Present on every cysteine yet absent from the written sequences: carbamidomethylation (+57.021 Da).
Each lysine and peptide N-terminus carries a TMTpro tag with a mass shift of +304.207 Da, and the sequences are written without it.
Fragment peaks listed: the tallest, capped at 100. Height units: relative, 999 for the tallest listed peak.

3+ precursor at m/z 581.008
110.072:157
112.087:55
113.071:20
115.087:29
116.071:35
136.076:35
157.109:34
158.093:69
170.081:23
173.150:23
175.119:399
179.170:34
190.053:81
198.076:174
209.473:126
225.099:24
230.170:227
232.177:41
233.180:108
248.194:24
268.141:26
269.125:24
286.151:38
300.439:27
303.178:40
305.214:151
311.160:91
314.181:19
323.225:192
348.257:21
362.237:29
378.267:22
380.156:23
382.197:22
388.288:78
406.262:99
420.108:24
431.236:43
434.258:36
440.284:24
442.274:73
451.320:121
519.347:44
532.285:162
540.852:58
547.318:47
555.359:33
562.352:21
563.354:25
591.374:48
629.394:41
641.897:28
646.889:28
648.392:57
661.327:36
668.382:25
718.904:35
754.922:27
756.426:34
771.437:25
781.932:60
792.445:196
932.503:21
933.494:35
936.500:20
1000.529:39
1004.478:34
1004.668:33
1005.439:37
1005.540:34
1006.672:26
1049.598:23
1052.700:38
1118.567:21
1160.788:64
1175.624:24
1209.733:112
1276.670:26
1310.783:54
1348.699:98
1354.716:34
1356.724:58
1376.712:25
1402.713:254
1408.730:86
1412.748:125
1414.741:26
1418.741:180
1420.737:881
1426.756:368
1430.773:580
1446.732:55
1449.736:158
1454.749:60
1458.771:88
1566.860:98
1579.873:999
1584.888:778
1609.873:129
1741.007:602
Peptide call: TLEKETQQR (0.90)
PTMs: only the fixed ones
Cleavages seen: 8 of 8
Organism: Homo sapiens
Measured neutral mass: 1740.002 Da
Order taken from the database: none
Peaks accounted for:
mz,ion
112.087,Imm-R-NH3
157.109,y1-H2O
158.093,y1-NH3
175.119,y1
286.151,y2-NH3
303.178,y2
305.214,cleaved tag
378.267,a1
406.262,b1
431.236,y3
519.347,b2
532.285,y4
540.852,b4^2+
547.318,y6^2+
646.889,b6-H2O^2+
648.392,b3
661.327,y5
668.382,y8^2+
1209.733,b5
1310.783,b6
1741.007,p

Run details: Organism(s): Homo sapiens. The study seeks molecular signatures of myocardial recovery (reverse remodeling) after left ventricular assist device support in heart failure. Paired pre- and post-LVAD myocardial samples from responders and non-responders, plus non-failing control hearts, were profiled by RNA-seq and TMT proteomics and phosphoproteomics, with follow-up in rodent cardiomyocytes and engineered heart tissues. Protease used: trypsin. The mass spectrometer was Q Exactive HF-X. The software merged each recognised isotope cluster into one peak at charge 1.